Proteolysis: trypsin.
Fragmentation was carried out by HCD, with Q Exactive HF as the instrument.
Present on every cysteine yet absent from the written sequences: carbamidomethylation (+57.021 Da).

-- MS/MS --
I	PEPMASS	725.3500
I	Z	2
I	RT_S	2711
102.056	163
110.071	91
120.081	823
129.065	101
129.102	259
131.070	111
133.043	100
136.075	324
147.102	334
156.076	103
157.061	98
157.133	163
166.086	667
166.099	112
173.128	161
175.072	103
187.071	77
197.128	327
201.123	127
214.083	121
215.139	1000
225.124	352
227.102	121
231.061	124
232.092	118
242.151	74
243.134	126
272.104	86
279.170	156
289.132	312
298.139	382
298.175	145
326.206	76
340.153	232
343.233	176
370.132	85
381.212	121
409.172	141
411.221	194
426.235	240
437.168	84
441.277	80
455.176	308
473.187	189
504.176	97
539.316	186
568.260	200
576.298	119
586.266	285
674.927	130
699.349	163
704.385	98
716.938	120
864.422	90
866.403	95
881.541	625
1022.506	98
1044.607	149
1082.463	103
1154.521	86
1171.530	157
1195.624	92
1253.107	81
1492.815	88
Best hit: ELDDICKPEAIF
Certainty: 0.99
Lower-ranked matches: none
Modified residues: only the fixed ones | Elemental formula: C64H100N14O22S | Calculated mass: 1448.6857 Da | Precursor error: -0.2 ppm | Matched intensity: 54% | Neutral mass: 1448.685 Da | Cleavage: one end was not made by the enzyme | Order not shown by the fragments: E1-L2, P8-A10
Fragment annotation: a1 102.056, F immonium 120.081, C(cam) immonium 133.043, y1 166.086, a2 215.139, b2-18 225.124, internal-PE 227.102, internal-DD 231.061, b2 243.134, y2 279.170, internal-CK 289.132, internal-PEA 298.139, b3-18 340.153, internal-PEAI 411.221, internal-KPEA 426.235, b4-18 455.176, b4 473.187, internal-DDIC 504.176, b5-18 568.260, y5 576.298, b5 586.266, y6 704.385, y7 864.422, b9-18 1082.463, b10-17 1154.521, b10 1171.530